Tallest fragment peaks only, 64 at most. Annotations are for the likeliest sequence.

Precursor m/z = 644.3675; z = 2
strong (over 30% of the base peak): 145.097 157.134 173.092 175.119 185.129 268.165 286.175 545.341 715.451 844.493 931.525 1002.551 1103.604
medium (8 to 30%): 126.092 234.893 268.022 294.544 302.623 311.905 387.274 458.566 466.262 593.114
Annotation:
m/z 126.092: Imm-K(ac)-NH3
m/z 145.097: int. AT-CO
m/z 157.134: a2
m/z 173.092: int. AT
m/z 175.119: y1
m/z 185.129: b2
m/z 268.165: b3-H2O
m/z 286.175: b3
m/z 387.274: y3
m/z 466.262: y8 2+
m/z 545.341: y5
m/z 715.451: y6
m/z 844.493: y7
m/z 931.525: y8
m/z 1002.551: y9
m/z 1103.604: y10
ID: LATASEK[+42.0106]GTVIR
Assignment confidence: 0.99
Alternatives: none
Modifications: acetylation on K7
Formula: C55H98N16O19
Monoisotopic mass: 1286.7194 Da
Precursor error: +0.8 ppm
Backbone bonds with an ion: 8 of 11
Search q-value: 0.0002
Source protein: WD repeat domain phosphoinositide-interacting protein 2 (Wipi2, Q80W47)

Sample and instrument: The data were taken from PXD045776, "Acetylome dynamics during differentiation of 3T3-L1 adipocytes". Species: Mus musculus. Recorded for this sample: strain: 3T3-L1; material: differentiating adipocyte cells; extract: acetyl-lysine peptide immunoaffinity enrichment. Peptides were produced with trypsin as the protease. Run on Q Exactive HF.